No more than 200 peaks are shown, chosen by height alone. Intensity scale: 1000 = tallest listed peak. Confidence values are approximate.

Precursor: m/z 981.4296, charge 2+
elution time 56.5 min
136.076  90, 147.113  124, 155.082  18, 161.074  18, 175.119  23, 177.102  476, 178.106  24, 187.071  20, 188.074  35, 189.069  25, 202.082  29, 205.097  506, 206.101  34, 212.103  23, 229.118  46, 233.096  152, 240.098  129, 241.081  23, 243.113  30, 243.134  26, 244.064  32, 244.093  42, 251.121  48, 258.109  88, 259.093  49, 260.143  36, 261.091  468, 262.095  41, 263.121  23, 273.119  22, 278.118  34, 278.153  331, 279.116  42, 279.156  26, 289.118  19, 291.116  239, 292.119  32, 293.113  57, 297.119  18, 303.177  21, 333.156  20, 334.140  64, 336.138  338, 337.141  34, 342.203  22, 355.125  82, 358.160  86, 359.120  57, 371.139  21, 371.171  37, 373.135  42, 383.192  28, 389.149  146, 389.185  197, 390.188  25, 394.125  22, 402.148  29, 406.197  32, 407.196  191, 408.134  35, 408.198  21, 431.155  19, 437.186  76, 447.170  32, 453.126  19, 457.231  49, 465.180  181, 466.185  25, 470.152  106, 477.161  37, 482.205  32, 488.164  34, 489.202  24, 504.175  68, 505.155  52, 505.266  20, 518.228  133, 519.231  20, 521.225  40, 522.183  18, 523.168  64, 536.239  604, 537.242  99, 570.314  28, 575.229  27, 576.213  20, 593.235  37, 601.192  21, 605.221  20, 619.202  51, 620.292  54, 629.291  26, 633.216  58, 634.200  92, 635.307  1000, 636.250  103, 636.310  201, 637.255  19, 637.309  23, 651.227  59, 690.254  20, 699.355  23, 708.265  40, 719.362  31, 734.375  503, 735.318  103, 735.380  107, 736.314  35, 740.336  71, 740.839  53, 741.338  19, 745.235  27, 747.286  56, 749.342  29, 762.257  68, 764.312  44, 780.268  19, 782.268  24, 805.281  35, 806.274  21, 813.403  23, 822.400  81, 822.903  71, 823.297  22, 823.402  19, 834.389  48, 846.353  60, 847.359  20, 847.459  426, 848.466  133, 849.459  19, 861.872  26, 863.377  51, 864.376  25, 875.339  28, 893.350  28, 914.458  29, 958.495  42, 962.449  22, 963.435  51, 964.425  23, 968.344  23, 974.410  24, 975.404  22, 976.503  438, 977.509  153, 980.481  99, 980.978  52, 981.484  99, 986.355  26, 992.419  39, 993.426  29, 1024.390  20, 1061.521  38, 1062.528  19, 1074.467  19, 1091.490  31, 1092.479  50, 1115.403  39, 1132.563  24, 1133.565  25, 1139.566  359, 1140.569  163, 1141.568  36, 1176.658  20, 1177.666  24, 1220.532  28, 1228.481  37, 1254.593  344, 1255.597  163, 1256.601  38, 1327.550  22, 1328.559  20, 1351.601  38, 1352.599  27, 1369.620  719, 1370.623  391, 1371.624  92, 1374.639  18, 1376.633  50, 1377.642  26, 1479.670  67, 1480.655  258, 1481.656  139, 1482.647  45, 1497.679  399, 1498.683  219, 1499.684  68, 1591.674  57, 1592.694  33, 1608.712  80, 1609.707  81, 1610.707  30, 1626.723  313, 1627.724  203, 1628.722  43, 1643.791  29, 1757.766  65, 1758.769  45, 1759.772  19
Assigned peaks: y1 +K 147.113; y2 +M 278.153; y3 +E 407.196; y4 +E 536.239; y5 +V 635.307; y6 +V 734.375; y7 +L 847.459; y8 +E 976.503; y9 +Y 1139.566; y10 +D 1254.593; y11 +D 1369.620; y12 +Q 1497.679; y12++ 749.342; y13 +E 1626.723; y14 +M 1757.766; b2 +GF 205.097; b3 +M 336.138; b4 +E 465.180; b5 +Q 593.235; b6 +D 708.265; b7 +D 823.297; b8 +Y 986.355; b9 +E 1115.403; b10 +L 1228.481; b11 +V 1327.550; y2-H2O 260.143; y3-H2O 389.185; y4-H2O 518.228; y8-H2O 958.495; y11-H2O 1351.601; y12-H2O 1479.670; y12-NH3 1480.655; y12-H2O++ 740.336; y13-H2O 1608.712; b4-H2O 447.170; b5-H2O 575.229; b5-NH3 576.213; b6-H2O 690.254; b7-H2O 805.281; b7-NH3 806.274; b8-H2O 968.344; a2 177.102; a4 437.186; internal VE 229.118; internal ME-CO 233.096; internal EQ-H2O 240.098; internal EE-H2O 241.081; internal EL 243.134; internal QD 244.093; internal FM-CO 251.121; internal EQ 258.109; internal EE 259.093; internal ME 261.091; internal FM 279.116; internal YE 293.113; internal ELV 342.203; internal EQD-H2O 355.125; internal VEE 358.160; internal QDD 359.120; internal MEQ-H2O 371.139; internal EQD 373.135; internal MEQ 389.149; internal DDY 394.125; internal YEL 406.197; internal VVEE 457.231; internal EQDD 488.164; internal VEEM 489.202; internal MEQD 504.175; internal YELV 505.266; internal DYEL 521.225; internal QDDY 522.183; internal DDYE 523.168; Imm-Y 136.076; a2 isotope 178.106; b2 isotope 206.101; internal ME isotope 262.095; y2 isotope 279.156; b3 isotope 337.141; y3-H2O isotope 390.188; y3 isotope 408.198; b4 isotope 466.185; y4-H2O isotope 519.231; y4 isotope 537.242; y5 isotope 636.310; y5 2nd isotope 637.309; y6 isotope 735.380; y12-H2O++ isotope 740.839; y12-H2O++ 2nd isotope 741.338; y7 isotope 848.466; y8 isotope 977.509; y9 isotope 1140.569; y9 2nd isotope 1141.568; y10 isotope 1255.597; y10 2nd isotope 1256.601; b11 isotope 1328.559; y11-H2O isotope 1352.599; y11 isotope 1370.623; y11 2nd isotope 1371.624; y12-NH3 isotope 1481.656; y12-NH3 2nd isotope 1482.647; y12 isotope 1498.683; y12 2nd isotope 1499.684; y13-H2O isotope 1609.707; y13-H2O 2nd isotope 1610.707; y13 isotope 1627.724; y13 2nd isotope 1628.722; y14 isotope 1758.769; y14 2nd isotope 1759.772
Proposed peptide: GFMEQDDYELVVEEMK
Assignment confidence: confident
Modified residues: none | Mass error: +0.6 ppm | Bonds covered: 14 of 15 | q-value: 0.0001 | Source protein: Sulfate adenylyltransferase (sat, P74241) | Residues: 61-76 | Neutral mass: 1960.845 Da

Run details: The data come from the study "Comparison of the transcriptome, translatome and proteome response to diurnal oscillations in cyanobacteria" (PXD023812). Biological source: Synechocystis sp. PCC 6803 substr. GT-I. Experimental condition: strain: PCC 6803 substrain GT-I; material: cells; medium: BG-11; setting: turbidostat photobioreactor, artificial day-night light regime, 7% CO2. Proteins were proteolysed with trypsin. Peptides were fragmented with HCD and the spectra were recorded on Q Exactive HF.